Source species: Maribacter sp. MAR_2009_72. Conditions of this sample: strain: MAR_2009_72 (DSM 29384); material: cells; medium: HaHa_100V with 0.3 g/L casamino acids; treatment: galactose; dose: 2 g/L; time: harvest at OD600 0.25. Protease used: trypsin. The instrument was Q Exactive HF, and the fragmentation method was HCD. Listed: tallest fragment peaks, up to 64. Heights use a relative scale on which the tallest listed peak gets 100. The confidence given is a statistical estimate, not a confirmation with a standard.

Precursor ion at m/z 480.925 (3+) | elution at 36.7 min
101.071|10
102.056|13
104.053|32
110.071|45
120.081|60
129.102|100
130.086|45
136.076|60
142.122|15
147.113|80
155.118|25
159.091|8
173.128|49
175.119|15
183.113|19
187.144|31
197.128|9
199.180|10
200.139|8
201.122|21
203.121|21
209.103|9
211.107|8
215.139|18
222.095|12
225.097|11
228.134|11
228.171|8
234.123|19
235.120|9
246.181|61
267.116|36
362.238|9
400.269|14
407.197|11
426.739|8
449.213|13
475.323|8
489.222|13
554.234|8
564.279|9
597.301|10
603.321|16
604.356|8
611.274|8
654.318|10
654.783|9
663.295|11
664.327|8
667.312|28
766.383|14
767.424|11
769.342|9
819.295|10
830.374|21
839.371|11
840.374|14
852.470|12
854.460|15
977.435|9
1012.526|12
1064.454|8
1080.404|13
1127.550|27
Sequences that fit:
- ITVDGTSYELSKK (99%)
PTMs: none
Molecular formula: C63H105N15O23
Calculated mass: 1439.7508 Da
Intensity explained: 37%
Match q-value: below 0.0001
Measured neutral mass: 1439.753 Da
Order not shown by the fragments: G5-T6, S11-K12
Annotated peaks: [(147.113, "y1 +K"), (362.238, "y3 +SK"), (475.323, "y4 +L"), (604.356, "y5 +E"), (767.424, "y6 +Y"), (854.460, "y7 +S"), (1012.526, "y9 +GT"), (1127.550, "y10 +D"), (564.279, "y10 2+"), (664.327, "y12 2+ +TV"), (215.139, "b2 +IT"), (129.102, "y1-H2O"), (130.086, "y1-NH3"), (197.128, "b2-H2O"), (187.144, "a2"), (102.056, "immonium E"), (136.076, "immonium Y")]